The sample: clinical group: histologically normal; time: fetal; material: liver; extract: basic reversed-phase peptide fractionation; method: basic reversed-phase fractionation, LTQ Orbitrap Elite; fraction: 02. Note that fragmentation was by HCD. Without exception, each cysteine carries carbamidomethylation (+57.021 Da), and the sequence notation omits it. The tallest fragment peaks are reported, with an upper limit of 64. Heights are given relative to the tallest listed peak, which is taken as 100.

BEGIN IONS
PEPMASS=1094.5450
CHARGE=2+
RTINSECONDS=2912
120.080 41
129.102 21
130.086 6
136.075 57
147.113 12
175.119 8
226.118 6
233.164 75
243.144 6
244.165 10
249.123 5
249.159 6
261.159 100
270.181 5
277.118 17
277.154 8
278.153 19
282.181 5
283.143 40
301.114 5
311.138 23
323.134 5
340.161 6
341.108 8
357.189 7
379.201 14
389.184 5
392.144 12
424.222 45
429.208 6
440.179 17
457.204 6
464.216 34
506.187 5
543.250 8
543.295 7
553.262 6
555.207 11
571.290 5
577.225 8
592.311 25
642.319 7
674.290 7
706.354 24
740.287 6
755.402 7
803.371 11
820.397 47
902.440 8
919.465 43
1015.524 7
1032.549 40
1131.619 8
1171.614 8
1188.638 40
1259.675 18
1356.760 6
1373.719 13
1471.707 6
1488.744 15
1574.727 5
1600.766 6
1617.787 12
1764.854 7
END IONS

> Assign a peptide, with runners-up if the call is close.
FLYFEDNAGVIVNNKGEMK
How sure: 0.99

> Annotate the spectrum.
imm(F) 120.080 | y1-18 129.102 | y1-17 130.086 | imm(Y) 136.075 | y1 147.113 | a2 233.164 | int. NK 243.144 | int. FE-28 249.123 | int. LY-28 249.159 | b2 261.159 | int. GVI 270.181 | int. FE 277.118 | int. LY 277.154 | y2 278.153 | int. YF-28 283.143 | int. DNA 301.114 | int. YF 311.138 | int. NNK 357.189 | y3-18 389.184 | int. FED 392.144 | b3 424.222 | int. NKGE 429.208 | int. YFE 440.179 | y4 464.216 | int. FEDN 506.187 | a4 543.295 | int. LYFE 553.262 | int. YFED 555.207 | b4 571.290 | y5 592.311 | y6 706.354 | y7-17 803.371 | y7 820.397 | y8-17 902.440 | y8 919.465 | y9-17 1015.524 | y9 1032.549 | y10 1131.619 | y11-17 1171.614 | y11 1188.638 | y12 1259.675 | y13 1373.719 | y14-17 1471.707 | y14 1488.744 | y15-17 1600.766 | y15 1617.787 | y16 1764.854

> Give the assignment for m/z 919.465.
The peak at m/z 919.465 is the ion y8, which here means the last 8 residues (VNNKGEMK), charge 1+.

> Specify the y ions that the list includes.
y1, y2, y4, y5, y6, y7, y8, y9, y10, y11, y12, y13, y14, y15 and y16.

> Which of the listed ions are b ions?
b2, b3 and b4.